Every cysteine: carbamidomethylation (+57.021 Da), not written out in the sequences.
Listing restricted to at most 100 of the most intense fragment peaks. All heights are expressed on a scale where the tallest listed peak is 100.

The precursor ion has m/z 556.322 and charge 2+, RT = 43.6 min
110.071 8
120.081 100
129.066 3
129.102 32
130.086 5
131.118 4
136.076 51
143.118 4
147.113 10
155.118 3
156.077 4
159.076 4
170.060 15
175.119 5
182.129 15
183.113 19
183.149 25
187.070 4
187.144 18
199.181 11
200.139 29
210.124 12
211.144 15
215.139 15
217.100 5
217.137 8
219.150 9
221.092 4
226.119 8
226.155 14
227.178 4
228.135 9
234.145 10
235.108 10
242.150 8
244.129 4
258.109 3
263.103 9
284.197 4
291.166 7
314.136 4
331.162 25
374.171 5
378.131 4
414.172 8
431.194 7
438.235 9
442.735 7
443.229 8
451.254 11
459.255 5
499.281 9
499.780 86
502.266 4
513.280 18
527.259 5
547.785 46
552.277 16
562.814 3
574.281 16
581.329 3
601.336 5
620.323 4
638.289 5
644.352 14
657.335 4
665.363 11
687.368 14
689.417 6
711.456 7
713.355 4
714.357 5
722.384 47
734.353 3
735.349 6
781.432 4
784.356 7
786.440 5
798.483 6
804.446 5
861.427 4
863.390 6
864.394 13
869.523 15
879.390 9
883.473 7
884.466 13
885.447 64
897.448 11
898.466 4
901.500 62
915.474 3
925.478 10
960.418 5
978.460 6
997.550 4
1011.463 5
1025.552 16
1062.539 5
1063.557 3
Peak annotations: 129.102 [y1-18], 130.086 [y1-17], 147.113 [y1], 183.149 [a2], 211.144 [b2], 234.145 [y2], 258.109 [internal-DAA], 442.735 [y9-17^2], 451.254 [y9^2], 499.780 [y10^2], 581.329 [internal-PDAALL], 689.417 [y7], 786.440 [y8-18], 804.446 [y8], 884.466 [y9-17], 901.500 [y9]
Proposed peptides:
1. LPPDAALLSSK | 0.99
Calculated monoisotopic mass: 1110.6285 Da
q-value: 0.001
Taxon: Mus musculus
Order not fixed by the main ion series: A5-S9
Probably co-isolated: FDDPKFEVIDKPQS (3+, m/z 555.61): 263.103 [b2], 331.162 [y3], 378.131 [b3], 459.255 [y4], 574.281 [y5], 687.368 [y6], 879.390 [b7], 915.474 [y8], 978.460 [b8]

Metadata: The origin of the sample is Mus musculus. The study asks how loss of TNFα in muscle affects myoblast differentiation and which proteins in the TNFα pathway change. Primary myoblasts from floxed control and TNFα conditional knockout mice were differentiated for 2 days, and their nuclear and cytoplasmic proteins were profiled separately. Sample conditions: material: primary myoblasts; genotype: floxed control (Tnf flox); time: 2 days differentiation; extract: nuclear protein fraction. Cleavage enzyme: trypsin. The mass spectrometer used was Orbitrap Exploris 480, with HCD as the fragmentation method.